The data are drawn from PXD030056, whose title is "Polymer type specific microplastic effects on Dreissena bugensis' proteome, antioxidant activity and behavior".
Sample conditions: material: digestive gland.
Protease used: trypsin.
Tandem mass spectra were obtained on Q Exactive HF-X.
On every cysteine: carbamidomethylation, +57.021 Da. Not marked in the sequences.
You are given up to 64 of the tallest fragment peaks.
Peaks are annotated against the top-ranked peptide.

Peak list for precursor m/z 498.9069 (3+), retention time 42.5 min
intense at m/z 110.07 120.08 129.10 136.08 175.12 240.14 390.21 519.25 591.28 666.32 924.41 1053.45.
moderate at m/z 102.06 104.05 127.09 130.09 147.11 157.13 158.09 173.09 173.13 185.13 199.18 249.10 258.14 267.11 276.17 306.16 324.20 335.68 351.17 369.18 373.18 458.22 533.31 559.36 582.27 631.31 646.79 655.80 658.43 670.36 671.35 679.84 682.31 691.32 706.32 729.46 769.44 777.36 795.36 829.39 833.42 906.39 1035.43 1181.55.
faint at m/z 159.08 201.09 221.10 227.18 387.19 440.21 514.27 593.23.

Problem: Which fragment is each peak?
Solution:
175.12 → y1
276.17 → y2
390.21 → y3
519.25 → y4
666.32 → y5
795.36 → y6
924.41 → y7
1053.45 → y8
1181.55 → y9
591.28 → y9++
655.80 → y10++
691.32 → y11++
185.13 → b2
829.39 → b7
158.09 → y1-NH3
373.18 → y3-NH3
777.36 → y6-H2O
906.39 → y7-H2O
1035.43 → y8-H2O
582.27 → y9-H2O++
646.79 → y10-H2O++
682.31 → y11-H2O++
157.13 → a2
173.09 → internal AE-CO
201.09 → internal AE
240.14 → internal EK-H2O
258.14 → internal EK
369.18 → internal EKE-H2O
387.19 → internal EKE
458.22 → internal AEKE
102.06 → imm. E
120.08 → imm. F

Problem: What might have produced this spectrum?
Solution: IAEKEEEFENTR (99%)